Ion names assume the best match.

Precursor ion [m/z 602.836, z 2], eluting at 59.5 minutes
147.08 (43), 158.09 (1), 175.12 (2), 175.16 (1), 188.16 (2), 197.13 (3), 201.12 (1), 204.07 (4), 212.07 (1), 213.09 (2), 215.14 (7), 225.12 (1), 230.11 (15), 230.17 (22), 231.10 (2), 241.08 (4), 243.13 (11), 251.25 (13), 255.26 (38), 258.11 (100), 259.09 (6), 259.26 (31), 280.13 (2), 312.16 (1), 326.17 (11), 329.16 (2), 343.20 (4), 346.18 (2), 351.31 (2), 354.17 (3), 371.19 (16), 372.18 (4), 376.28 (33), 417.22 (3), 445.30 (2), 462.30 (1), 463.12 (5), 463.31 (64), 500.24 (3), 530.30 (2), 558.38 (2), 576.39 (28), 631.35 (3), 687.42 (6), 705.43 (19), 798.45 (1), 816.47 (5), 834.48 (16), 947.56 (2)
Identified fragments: 376.28 is y1 +K[+229.1629]; 463.31 is y2 +S; 576.39 is y3 +L; 705.43 is y4 +E; 834.48 is y5 +E; 947.56 is y6 +I; 258.11 is b2 +EQ; 371.19 is b3 +I; 500.24 is b4 +E; 445.30 is y2-H2O; 558.38 is y3-H2O; 687.42 is y4-H2O; 816.47 is y5-H2O; 241.08 is b2-NH3; 354.17 is b3-NH3; 230.11 is a2; 343.20 is a3; 201.12 is LS internal; 215.14 is IE-CO internal; 225.12 is IE-H2O internal; 231.10 is EE-CO internal; 243.13 is IE internal; 259.09 is EE internal; 372.18 is IEE internal; 230.17 is tag ion
Interpretation: EQIEELSK[+229.1629] (99%)
Mods: a TMT 6/10/11-plex tag on K8; Formula: C49[13C]4H90N11[15N]O19; Intensity explained: 68%; Bonds covered: 6 of 7; Neutral mass: 1203.657 Da; Order not fixed by the main ion series: E1-Q2

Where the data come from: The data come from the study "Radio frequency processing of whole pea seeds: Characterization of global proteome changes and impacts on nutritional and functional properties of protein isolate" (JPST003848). Source organism: Lathyrus oleraceus subsp. oleraceus. Sample conditions: material: seed protein isolate. Peptides were produced with trypsin as the protease. Analysis was carried out on Q Exactive.